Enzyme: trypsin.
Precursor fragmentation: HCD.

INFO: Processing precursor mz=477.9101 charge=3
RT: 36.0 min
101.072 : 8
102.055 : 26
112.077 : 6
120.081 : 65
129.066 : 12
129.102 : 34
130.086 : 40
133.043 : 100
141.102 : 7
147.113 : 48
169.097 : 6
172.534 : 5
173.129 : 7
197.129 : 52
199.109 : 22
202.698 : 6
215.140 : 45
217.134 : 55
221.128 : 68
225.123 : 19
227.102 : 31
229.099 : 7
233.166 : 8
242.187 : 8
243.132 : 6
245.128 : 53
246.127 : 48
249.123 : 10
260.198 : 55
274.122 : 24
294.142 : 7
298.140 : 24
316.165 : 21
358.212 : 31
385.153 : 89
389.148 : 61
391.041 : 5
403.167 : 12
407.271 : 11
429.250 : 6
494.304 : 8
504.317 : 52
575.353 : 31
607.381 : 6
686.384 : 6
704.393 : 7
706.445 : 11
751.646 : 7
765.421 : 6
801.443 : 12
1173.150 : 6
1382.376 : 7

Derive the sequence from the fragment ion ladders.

The 3+ precursor ion, m/z 477.9101, has neutral mass 1430.708 Da.

Start at 19.018 (water plus a proton) and follow the y series from the C-terminus:
y1 147.113: +128.095 = K
y2 260.198: +113.085 = L/I
y3 407.271: +147.073 = F
y4 504.317: +97.046 = P
y5 575.353: +71.036 = A
y6 704.393: +129.040 = E
y7 801.443: +97.050 = P
Mass difference, last y ion to MH+: 630.27 = unidentified residues

b series, N-terminal end first, starting from the mass of a proton (1.007):
b2 243.132: +242.125 = a gap consistent with E + L/I, or K + N
b3 403.167: +160.035 = C(+57.02)

b 403.167 plus y 801.443 differs from the neutral mass plus two protons by 228.11 = a gap consistent with D + L/I, or E + V, or M + P

From these steps alone: [242.125]C(cam)[228.11]PEAPFLK. Mass does not tell L from I, so L stands for either.

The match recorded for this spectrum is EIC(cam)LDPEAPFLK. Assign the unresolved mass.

EI weighs 242.127, for the gap of 242.125.
LD weighs 228.111, for the gap of 228.11.
Peptide mass: 1430.712 Da (calculated).

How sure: 0.99
What each peak is:
a(1)	102.055
imm(F)	120.081
y(1)-H2O	129.102
y(1)-NH3	130.086
imm(C(cam))	133.043
int. AP-CO	141.102
y(1)	147.113
int. AP	169.097
int. PE-CO	199.109
a(2)	215.140
int. PF-CO	217.134
b(2)-H2O	225.123
int. PE	227.102
y(2)-H2O	242.187
b(2)	243.132
int. PF	245.128
int. IC(cam)-CO	246.127
y(2)	260.198
int. IC(cam)	274.122
int. PEA	298.140
int. APF	316.165
int. PFL	358.212
b(3)-H2O	385.153
int. C(cam)LD	389.148
b(3)	403.167
y(3)	407.271
int. APFL	429.250
y(4)	504.317
y(5)	575.353
y(6)-H2O	686.384
y(6)	704.393
y(7)	801.443